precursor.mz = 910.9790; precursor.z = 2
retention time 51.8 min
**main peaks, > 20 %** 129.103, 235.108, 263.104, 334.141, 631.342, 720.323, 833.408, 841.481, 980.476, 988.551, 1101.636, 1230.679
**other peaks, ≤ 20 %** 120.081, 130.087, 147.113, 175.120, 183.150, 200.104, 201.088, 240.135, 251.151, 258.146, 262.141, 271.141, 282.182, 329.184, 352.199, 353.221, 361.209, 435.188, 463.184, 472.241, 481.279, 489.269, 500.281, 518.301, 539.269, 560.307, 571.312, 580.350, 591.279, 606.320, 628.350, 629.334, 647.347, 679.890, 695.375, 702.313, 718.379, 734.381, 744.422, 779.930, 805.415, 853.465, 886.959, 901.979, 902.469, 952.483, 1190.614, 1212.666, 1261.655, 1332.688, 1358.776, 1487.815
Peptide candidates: {"DFAEKELFPIAAQVDK": 0.99}
Molecular formula: C84H129N19O26
Calculated monoisotopic mass: 1819.9356 Da
Error: +4.3 ppm
Explained intensity: 91%
Species: Homo sapiens
Measured neutral mass: 1819.943 Da
Stretches of unproven order: none
Matched peaks:
- 120.081: immonium F
- 129.103: y1-H2O
- 130.087: y1-NH3
- 147.113: y1
- 200.104: int(AQ)
- 201.088: int(AE)
- 235.108: a2
- 240.135: int(EK-H2O)
- 258.146: int(EK)
- 262.141: y2
- 263.104: b2
- 271.141: int(AAQ)
- 282.182: int(PIA)
- 329.184: int(AEK)
- 334.141: b3
- 353.221: int(PIAA)
- 361.209: y3
- 435.188: a4
- 463.184: b4
- 472.241: y4-NH3
- 481.279: int(PIAAQ)
- 489.269: y4
- 518.301: int(KELF)
- 539.269: b9++
- 560.307: y5
- 580.350: int(PIAAQV)
- 591.279: b5
- 631.342: y6
- 679.890: y12++
- 702.313: b6-H2O
- 720.323: b6
- 744.422: y7
- 779.930: y14++
- 805.415: a7
- 833.408: b7
- 841.481: y8
- 853.465: y15++
- 901.979: parent-H2O++
- 902.469: parent-NH3++
- 952.483: a8
- 980.476: b8
- 988.551: y9
- 1101.636: y10
- 1190.614: b10
- 1212.666: y11-H2O
- 1230.679: y11
- 1261.655: b11
- 1332.688: b12
- 1358.776: y12
- 1487.815: y13

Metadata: Sample: Homo sapiens. Proteolysis was carried out with trypsin. The data were collected using HCD fragmentation.